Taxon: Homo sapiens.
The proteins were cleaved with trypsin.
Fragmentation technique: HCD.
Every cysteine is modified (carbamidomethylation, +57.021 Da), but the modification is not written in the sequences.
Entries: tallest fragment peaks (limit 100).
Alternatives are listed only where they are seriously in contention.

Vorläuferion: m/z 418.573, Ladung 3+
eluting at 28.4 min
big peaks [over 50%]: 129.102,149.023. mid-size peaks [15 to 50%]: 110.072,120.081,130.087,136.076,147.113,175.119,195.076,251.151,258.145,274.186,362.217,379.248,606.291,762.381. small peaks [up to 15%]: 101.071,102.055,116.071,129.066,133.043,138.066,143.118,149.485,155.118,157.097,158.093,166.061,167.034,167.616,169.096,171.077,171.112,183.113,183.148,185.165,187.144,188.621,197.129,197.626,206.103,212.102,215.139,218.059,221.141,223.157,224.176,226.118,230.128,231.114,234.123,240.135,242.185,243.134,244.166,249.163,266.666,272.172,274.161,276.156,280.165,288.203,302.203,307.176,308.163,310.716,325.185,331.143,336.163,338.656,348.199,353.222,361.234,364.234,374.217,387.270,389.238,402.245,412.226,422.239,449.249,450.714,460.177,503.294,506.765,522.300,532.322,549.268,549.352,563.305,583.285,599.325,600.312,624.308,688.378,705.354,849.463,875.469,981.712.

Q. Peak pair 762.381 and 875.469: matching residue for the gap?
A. The peaks are 113.088 apart, matching leucine or isoleucine (L/I) with residue mass 113.084.

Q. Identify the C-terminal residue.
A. It is lysine (K).

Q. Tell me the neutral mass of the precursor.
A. 1252.697 Da, the result of (m/z minus 1.00728) times 3.

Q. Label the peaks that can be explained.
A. y1 +K (147.113) | y2 +E (276.156) | y3 +L (389.238) | y4 +C (549.268) | y5 +G (606.291) | y6 +V (705.354) | y7 +G (762.381) | y8 +L (875.469) | y9(2+) +H (506.765) | y10(2+) +L (563.305) | b2 +KL (242.185) | b3 +H (379.248) | b5 +LG (549.352) | b7(2+) +VG (353.222) | y1-H2O (129.102) | y1-NH3 (130.087) | y2-H2O (258.145) | b2-H2O (224.176) | b3-H2O (361.234) | b3-NH3 (362.217) | b5-NH3 (532.322) | b5-NH3(2+) (266.666) | internal GCL (331.143) | internal LHL (364.234) | imm(E) (102.055) | imm(H) (110.072) | imm(C(cam)) (133.043)

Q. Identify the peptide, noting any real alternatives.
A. KLHLGVGCLEK
P(correct): 99%

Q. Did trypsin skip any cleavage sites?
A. 1 altogether: after K1.